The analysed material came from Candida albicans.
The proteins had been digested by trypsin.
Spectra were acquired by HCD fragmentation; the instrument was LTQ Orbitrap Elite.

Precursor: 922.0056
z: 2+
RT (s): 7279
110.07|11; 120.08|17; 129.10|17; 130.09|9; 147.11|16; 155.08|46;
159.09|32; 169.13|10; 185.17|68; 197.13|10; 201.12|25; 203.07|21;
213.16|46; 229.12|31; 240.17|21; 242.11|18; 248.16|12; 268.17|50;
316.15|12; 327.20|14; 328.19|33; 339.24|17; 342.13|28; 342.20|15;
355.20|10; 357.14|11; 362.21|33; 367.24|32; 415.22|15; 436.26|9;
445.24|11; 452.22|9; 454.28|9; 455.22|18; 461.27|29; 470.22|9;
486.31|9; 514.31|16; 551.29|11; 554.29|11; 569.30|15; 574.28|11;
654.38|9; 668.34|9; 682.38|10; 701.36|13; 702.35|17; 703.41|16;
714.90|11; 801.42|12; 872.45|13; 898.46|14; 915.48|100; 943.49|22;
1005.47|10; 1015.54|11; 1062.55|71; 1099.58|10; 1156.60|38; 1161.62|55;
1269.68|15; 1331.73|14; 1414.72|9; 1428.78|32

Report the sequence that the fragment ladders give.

Precursor: m/z 922.0056; charge: 2+; neutral mass: 1841.997 Da.

y series from the C-terminal end, starting value H2O + H+ (19.018):
y1 147.11: +128.09 = K
y2 248.16: +101.05 = T
y3 362.21: +114.05 = N
y4 461.27: +99.06 = V
y6 703.41: +242.14 = a gap that fits E + L/I, or K + N (order open)
y8 915.48: +212.07 = a gap that fits D + P (order open)
y9 1062.55: +147.07 = F
y10 1161.62: +99.07 = V
y12 1331.73: +170.11 = a gap that fits A + V, or G + L/I (order open)
y13 1428.78: +97.05 = P
Last y ion to MH+: 414.22 = a gap that this step does not resolve

Beginning at a proton (1.007), read the b ions from the N-terminus:
b2 213.16: +212.15 = a gap that fits L/I + V (order open)
b3 328.19: +115.03 = D
b4 415.22: +87.03 = S
b6 569.30: +154.08 = a gap that fits G + P (order open)
b7 682.38: +113.08 = L/I

Across the two ladders, b 569.30 to the complement of y 1331.73: 57.02 = G

Result: <212.15>DSPGLVF<212.07><242.14>VNTK, incomplete where a mass is shown. L = Leu or Ile.

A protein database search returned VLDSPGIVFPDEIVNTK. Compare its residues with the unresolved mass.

VL accounts for the 212.15 gap (calc. 212.152).
PD accounts for the 212.07 gap (calc. 212.080).
EI accounts for the 242.14 gap (calc. 242.127).
Total: 1841.977 Da calculated, 1841.997 Da from the precursor.

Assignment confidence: 0.99
Assignments: 915.48 -> y8; 1062.55 -> y9; 185.17 -> a2; 1161.62 -> y10; 268.17 -> PGI internal; 155.08 -> PG internal; 213.16 -> b2; 362.21 -> y3; 328.19 -> b3; 1428.78 -> y13; 367.24 -> PGIV internal; 229.12 -> LD internal; 461.27 -> y4; 342.13 -> PDE internal; 201.12 -> LD-CO internal; 203.07 -> DS internal; 455.22 -> PDEI internal; 242.11 -> SPG internal; 129.10 -> y1-H2O; 120.08 -> immonium F; 147.11 -> y1; 703.41 -> y6; 514.31 -> PGIVF internal; 569.30 -> b6; 415.22 -> b4; 342.20 -> EIV internal; 327.20 -> IVN internal; 1331.73 -> y12; 898.46 -> y8-NH3; 801.42 -> y7-NH3; 248.16 -> y2; 316.15 -> LDS internal; 554.29 -> PDEIV internal; 357.14 -> DSPG internal; 714.90 -> y13²⁺; 551.29 -> b6-H2O; 355.20 -> SPGI internal; 682.38 -> b7; 130.09 -> y1-NH3; 654.38 -> a7